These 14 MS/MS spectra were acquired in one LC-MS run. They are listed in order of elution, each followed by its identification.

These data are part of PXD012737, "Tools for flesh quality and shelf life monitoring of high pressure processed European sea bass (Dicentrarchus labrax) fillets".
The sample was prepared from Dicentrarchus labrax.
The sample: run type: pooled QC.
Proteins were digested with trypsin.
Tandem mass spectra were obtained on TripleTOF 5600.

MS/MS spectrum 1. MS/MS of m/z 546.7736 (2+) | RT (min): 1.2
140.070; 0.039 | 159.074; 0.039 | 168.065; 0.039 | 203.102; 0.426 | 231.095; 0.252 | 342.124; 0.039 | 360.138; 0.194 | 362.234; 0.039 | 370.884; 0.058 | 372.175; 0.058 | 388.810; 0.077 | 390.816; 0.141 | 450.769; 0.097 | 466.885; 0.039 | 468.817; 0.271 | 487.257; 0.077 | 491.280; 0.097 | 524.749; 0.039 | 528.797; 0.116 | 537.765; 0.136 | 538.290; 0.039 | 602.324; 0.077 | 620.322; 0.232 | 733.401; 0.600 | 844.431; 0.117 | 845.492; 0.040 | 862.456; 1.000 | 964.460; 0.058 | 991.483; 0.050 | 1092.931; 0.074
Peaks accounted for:
362.234: y3
491.280: y4
620.322: y5
733.401: y6
862.456: y7
991.483: y8
231.095: b2
360.138: b3
602.324: y5-H2O
844.431: y7-H2O
342.124: b3-H2O
203.102: a2
537.765: precursor-H2O++
372.175: int. EEL
Ranked matches:
- TEELEESKK	99%
Bonds covered: 6 of 8
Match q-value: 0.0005

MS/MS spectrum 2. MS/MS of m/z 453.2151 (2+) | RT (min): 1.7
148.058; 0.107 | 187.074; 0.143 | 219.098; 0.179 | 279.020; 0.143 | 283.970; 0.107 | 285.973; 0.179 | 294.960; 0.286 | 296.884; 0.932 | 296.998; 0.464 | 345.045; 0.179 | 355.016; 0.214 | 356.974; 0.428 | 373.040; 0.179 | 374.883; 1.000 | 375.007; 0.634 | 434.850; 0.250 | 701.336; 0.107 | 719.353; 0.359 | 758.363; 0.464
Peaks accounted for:
148.058: y1
219.098: y2
719.353: y7
187.074: b2
758.363: b8
701.336: y7-H2O
Ranked matches:
- DAGKVESAE	90%
Bonds covered: 3 of 8
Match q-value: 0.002

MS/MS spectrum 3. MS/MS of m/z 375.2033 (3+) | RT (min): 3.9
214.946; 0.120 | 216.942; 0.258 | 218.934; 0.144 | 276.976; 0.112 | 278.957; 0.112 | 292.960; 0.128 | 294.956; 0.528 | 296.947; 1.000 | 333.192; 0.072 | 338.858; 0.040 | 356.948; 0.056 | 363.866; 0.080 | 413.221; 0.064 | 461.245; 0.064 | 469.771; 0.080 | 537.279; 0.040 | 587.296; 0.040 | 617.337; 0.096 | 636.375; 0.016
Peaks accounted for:
333.192: y3
461.245: y4
617.337: y6
413.221: y8++
469.771: y9++
Ranked matches:
- NALAHGVQSAR	90%
Bonds covered: 5 of 10
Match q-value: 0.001

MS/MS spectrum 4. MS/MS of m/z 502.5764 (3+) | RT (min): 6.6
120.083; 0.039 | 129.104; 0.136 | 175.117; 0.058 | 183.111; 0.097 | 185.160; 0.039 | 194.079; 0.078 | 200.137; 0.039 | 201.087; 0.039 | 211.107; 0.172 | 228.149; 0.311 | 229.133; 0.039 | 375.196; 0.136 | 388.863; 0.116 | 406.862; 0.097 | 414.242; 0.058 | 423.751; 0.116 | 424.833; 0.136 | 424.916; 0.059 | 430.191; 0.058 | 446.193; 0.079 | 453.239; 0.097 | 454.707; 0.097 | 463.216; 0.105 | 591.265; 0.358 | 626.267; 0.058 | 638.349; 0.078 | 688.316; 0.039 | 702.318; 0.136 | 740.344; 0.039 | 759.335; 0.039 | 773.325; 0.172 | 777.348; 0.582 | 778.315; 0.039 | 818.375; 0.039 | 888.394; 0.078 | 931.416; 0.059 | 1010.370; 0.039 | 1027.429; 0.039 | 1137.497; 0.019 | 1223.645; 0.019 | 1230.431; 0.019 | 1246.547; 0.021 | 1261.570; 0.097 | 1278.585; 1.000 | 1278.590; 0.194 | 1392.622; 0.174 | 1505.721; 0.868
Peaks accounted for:
175.117: y1
463.216: y3
626.267: y4
773.325: y5
591.265: y8++
1278.585: y9
1392.622: y10
1027.429: y7-NH3
1261.570: y9-NH3
211.107: b2-NH3
200.137: a2
120.083: immonium F
Ranked matches:
- LNPHRDFYNC(pam)R	98%
Bonds covered: 7 of 10
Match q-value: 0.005

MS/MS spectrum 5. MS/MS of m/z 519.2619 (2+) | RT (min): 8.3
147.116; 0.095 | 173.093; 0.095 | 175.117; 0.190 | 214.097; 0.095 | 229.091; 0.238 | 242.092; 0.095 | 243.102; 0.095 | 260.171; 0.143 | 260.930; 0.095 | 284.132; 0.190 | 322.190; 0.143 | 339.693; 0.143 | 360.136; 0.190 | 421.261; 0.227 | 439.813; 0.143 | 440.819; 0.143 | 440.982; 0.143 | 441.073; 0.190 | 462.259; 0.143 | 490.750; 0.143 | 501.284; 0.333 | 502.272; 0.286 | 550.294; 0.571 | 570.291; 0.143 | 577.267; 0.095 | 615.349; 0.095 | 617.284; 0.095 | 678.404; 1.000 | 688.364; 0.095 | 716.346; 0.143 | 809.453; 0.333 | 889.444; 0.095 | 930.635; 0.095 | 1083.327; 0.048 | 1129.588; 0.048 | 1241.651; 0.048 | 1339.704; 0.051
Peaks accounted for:
175.117: y1
322.190: y2
421.261: y3
550.294: y4
678.404: y5
809.453: y6
490.750: y8++
229.091: b3
360.136: b4
617.284: b6
716.346: b7
Ranked matches:
- GGNMKEVFR	99%
Bonds covered: 7 of 8
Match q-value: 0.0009

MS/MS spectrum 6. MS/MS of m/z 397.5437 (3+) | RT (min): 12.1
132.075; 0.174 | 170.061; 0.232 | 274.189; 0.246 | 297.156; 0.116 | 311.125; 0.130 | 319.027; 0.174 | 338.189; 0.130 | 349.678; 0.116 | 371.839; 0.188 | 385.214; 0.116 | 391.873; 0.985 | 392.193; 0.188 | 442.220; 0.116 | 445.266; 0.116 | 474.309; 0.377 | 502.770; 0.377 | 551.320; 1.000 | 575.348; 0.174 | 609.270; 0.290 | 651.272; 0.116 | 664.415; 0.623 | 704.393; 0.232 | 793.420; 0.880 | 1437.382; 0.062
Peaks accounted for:
274.189: y2
474.309: y4
575.348: y5
704.393: y6
445.266: y8++
502.770: y9++
391.873: precursor-NH3+++
Ranked matches:
- WDGKETSLVR	99%
Bonds covered: 6 of 9
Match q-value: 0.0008

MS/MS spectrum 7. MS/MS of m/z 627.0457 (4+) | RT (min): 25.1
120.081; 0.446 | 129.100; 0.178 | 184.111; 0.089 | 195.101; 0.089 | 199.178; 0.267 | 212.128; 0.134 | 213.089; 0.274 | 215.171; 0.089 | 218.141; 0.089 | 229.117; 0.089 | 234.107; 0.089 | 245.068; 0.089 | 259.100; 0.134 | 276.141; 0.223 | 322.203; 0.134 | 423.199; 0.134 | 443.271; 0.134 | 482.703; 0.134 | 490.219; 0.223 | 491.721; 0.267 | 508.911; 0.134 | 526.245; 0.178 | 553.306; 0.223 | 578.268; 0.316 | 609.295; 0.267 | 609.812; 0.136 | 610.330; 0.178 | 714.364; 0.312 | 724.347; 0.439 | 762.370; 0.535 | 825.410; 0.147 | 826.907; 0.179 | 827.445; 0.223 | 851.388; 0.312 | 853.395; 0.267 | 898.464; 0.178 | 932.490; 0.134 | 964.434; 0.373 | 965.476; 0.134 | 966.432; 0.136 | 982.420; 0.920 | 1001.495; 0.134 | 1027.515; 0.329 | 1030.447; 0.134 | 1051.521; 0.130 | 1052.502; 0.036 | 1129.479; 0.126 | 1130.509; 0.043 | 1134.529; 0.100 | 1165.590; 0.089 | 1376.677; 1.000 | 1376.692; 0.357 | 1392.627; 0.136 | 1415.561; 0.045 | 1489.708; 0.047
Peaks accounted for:
851.388: y7
1051.521: y9
1376.677: y12
762.370: y13++
826.907: y14++
276.141: b2
423.199: b3
609.295: b5
724.347: b6
982.420: b8
491.721: b8++
1129.479: b9
482.703: b8-H2O++
213.089: int. PD
229.117: int. DL
120.081: immonium F
Ranked matches:
- M(ox)KFSVDEEFPDLSLHNNHMAK	90%
Bonds covered: 9 of 20
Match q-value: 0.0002

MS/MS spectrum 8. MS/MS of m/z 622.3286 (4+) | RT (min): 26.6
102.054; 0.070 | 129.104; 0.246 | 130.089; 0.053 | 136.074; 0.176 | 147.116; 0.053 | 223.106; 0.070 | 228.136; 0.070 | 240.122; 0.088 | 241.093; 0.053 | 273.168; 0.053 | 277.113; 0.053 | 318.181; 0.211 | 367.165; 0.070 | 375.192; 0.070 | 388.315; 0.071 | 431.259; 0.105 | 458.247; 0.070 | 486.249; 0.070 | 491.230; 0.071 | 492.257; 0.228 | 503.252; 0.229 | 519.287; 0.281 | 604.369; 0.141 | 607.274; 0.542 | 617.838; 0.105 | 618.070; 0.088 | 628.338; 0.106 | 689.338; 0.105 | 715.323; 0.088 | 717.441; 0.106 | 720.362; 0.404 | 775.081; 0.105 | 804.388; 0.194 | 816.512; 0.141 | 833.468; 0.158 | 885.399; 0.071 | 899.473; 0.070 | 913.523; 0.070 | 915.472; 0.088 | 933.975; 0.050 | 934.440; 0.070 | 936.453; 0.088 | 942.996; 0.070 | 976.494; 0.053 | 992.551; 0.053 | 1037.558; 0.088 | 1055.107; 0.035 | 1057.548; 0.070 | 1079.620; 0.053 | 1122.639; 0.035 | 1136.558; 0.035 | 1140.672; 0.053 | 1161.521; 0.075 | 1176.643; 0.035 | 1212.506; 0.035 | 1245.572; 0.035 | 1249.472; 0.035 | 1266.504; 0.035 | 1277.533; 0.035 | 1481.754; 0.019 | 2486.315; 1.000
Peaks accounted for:
375.192: y3
503.252: y4
804.388: y7
1161.521: y10
129.104: b2++
913.523: b8
1140.672: b10
899.473: b16++
942.996: b17++
1122.639: b10-H2O
933.975: b17-H2O++
618.070: precursor-NH3++++
Ranked matches:
- KKLESDLVQVQGEVEDSVQEAR	90%
Bonds covered: 9 of 21
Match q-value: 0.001

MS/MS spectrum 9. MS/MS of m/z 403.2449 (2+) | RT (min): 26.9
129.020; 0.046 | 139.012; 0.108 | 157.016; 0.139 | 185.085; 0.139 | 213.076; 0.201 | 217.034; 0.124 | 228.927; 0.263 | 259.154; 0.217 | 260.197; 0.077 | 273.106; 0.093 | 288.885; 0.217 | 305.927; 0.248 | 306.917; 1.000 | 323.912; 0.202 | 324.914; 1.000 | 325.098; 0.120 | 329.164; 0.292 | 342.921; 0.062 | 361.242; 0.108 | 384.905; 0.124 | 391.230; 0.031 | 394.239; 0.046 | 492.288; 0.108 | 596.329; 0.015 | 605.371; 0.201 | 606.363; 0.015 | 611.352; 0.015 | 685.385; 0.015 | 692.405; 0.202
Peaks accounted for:
260.197: y2
492.288: y4
605.371: y5
692.405: y6
394.239: precursor-H2O++
Ranked matches:
- LSLTMLK	90%
Bonds covered: 4 of 6
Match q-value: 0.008

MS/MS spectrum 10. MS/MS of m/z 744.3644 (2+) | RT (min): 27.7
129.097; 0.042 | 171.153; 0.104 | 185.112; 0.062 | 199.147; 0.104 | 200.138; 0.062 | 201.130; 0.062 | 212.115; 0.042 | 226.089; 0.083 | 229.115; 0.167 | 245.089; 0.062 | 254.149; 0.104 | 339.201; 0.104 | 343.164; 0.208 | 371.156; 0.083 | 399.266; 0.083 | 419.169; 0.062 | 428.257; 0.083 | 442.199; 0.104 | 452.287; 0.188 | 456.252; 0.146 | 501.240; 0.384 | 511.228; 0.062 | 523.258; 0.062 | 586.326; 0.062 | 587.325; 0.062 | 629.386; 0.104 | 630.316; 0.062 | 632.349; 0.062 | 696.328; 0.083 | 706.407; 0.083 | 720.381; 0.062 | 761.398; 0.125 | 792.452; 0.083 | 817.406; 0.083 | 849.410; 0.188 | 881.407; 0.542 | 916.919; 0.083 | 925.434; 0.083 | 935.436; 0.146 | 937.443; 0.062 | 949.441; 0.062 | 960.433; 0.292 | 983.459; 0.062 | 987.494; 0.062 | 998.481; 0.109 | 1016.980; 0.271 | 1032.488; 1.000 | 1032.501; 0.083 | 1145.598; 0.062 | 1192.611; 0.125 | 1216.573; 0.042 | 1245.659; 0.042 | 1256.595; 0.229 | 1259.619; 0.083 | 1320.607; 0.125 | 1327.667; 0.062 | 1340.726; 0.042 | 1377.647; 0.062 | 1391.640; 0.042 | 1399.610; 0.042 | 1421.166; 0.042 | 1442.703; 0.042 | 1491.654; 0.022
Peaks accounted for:
501.240: y4
761.398: y6
935.436: y7
1032.488: y8
1145.598: y9
1259.619: y10
630.316: y10++
229.115: b2
343.164: b3
456.252: b4
987.494: b8
Ranked matches:
- VENLPC(pam)FIPNDR	90%
Bonds covered: 6 of 11
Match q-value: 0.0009

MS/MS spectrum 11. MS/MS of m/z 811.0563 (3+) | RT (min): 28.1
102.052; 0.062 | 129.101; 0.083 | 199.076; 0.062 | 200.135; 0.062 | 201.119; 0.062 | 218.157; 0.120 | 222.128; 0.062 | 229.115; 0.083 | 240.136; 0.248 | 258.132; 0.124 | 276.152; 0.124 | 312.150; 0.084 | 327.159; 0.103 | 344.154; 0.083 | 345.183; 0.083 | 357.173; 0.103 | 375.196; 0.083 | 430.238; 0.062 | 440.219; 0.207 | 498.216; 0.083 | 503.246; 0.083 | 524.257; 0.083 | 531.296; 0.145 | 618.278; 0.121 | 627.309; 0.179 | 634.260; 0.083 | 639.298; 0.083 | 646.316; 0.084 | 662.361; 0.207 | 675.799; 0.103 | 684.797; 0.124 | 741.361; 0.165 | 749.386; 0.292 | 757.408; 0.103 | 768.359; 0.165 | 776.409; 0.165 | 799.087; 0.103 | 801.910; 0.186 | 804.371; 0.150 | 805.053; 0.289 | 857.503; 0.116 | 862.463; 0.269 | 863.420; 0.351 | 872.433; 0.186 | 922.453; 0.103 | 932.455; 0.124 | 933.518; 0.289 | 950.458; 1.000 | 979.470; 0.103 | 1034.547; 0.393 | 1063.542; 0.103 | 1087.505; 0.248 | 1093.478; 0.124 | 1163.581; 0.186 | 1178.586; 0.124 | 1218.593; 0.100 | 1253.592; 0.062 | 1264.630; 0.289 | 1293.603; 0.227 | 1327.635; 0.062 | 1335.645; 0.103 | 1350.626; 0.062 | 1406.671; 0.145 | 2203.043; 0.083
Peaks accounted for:
950.458: y9
1063.542: y10
1178.586: y11
1293.603: y12
1406.671: y13
768.359: y14++
979.470: y17++
1087.505: y19++
345.183: b3
1253.592: b10
684.797: b11++
129.101: y1-H2O
932.455: y9-H2O
240.136: b2-H2O
618.278: b10-H2O++
675.799: b11-H2O++
805.053: precursor-H2O+++
Ranked matches:
- EKSEYKMEIDDLTSNMEAVAK	90%
Bonds covered: 9 of 20
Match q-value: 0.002

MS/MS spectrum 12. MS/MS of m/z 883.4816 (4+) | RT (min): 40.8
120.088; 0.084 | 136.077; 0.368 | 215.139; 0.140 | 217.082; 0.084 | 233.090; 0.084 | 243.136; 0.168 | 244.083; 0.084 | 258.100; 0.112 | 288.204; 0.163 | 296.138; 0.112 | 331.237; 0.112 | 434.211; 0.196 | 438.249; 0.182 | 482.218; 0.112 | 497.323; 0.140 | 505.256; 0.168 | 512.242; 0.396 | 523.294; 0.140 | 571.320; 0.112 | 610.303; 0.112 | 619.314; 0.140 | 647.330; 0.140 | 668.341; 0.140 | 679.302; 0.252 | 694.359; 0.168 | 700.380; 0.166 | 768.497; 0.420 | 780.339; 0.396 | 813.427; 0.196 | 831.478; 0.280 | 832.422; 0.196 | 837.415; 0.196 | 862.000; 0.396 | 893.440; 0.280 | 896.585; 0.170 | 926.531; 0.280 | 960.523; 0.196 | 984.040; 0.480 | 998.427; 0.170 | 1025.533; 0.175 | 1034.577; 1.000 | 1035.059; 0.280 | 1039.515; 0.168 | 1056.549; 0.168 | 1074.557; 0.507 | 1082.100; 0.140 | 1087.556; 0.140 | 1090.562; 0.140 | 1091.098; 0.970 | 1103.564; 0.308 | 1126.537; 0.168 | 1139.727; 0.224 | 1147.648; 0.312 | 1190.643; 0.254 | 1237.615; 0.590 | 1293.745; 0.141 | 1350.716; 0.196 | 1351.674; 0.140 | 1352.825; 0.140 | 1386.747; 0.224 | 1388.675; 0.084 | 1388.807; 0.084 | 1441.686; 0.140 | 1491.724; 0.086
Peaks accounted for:
331.237: y3
768.497: y8
896.585: y9
1139.727: y11
1352.825: y13
862.000: y17++
926.531: y18++
984.040: y19++
1034.577: y20++
1091.098: y21++
1147.648: y22++
243.136: b2
571.320: b5
1074.557: b9
1237.615: b10
619.314: b10++
1350.716: b11
1082.100: y21-H2O++
700.380: b6-H2O
1056.549: b9-H2O
610.303: b10-H2O++
215.139: a2
217.082: int. TD
136.077: immonium Y
Ranked matches:
- ELAKEFLENYLLTDEGLEAVNKDKPLGAVALK	90%
Bonds covered: 14 of 31
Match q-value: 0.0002

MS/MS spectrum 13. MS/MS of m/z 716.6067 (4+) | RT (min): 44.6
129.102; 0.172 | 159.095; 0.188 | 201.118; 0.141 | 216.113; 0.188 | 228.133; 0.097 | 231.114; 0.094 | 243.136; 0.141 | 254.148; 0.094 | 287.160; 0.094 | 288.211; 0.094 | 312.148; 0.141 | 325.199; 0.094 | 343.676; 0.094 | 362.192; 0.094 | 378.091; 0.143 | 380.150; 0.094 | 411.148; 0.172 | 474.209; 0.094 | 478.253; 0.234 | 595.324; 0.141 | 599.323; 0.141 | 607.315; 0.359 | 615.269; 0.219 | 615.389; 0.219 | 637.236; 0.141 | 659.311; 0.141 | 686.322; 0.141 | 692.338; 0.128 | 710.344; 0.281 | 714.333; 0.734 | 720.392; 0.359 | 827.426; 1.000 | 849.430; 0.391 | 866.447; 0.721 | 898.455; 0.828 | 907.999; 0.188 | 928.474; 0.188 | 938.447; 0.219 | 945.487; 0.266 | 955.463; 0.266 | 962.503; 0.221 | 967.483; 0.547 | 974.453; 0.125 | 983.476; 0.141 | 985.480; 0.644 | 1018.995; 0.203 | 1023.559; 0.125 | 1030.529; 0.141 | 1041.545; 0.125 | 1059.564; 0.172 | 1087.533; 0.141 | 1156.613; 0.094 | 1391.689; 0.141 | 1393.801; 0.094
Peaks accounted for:
607.315: y5
720.392: y6
849.430: y7
866.447: y15++
983.476: y17++
1018.995: y18++
615.269: b5
714.333: b6
827.426: b7
898.455: b8
985.480: b9
659.311: b12++
129.102: y1-H2O
1156.613: y10-CH4SO
967.483: b9-H2O
228.133: int. LN
Ranked matches:
- DDLRDVLASM(ox)GQLNVKNEELEAM(ox)IK	90%
Bonds covered: 10 of 24
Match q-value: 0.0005

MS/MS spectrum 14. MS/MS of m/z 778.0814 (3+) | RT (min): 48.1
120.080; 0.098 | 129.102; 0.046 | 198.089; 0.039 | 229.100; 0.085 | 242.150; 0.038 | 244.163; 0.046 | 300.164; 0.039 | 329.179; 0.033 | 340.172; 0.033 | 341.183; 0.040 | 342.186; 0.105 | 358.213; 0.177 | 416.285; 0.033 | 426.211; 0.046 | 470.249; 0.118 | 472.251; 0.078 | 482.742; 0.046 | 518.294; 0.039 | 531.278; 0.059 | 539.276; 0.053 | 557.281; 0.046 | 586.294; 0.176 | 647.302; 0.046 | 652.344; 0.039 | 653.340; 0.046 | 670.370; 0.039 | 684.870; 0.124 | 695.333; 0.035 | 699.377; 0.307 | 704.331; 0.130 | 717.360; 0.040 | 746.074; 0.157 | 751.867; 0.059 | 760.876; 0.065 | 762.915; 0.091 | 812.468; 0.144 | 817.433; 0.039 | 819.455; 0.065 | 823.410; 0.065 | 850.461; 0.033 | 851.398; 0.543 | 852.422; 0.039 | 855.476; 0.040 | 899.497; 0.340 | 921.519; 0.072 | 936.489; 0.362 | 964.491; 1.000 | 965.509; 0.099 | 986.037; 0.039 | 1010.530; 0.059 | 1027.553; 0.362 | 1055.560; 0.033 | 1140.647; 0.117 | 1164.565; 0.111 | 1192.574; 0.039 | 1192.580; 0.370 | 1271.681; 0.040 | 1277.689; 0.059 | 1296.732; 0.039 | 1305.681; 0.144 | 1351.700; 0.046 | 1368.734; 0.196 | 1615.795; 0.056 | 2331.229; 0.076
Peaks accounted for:
358.213: y3
472.251: y4
586.294: y5
699.377: y6
812.468: y7
899.497: y8
1027.553: y9
1140.647: y10
1271.681: y11
1368.734: y12
684.870: y12++
647.302: b5
704.331: b6
851.398: b7
426.211: b7++
964.491: b8
482.742: b8++
531.278: b9++
1192.580: b10
1305.681: b11
653.340: b11++
717.360: b12++
760.876: b13++
817.433: b14++
129.102: y1-H2O
341.183: y3-NH3
1010.530: y9-NH3
1351.700: y12-NH3
120.080: b2-NH3++
751.867: b13-H2O++
823.410: a7
936.489: a8
229.100: int. PM
242.150: int. LQ
342.186: int. LPM
Ranked matches:
- RVDFEGFLPMLQSIINNPNK	90%
Bonds covered: 13 of 19
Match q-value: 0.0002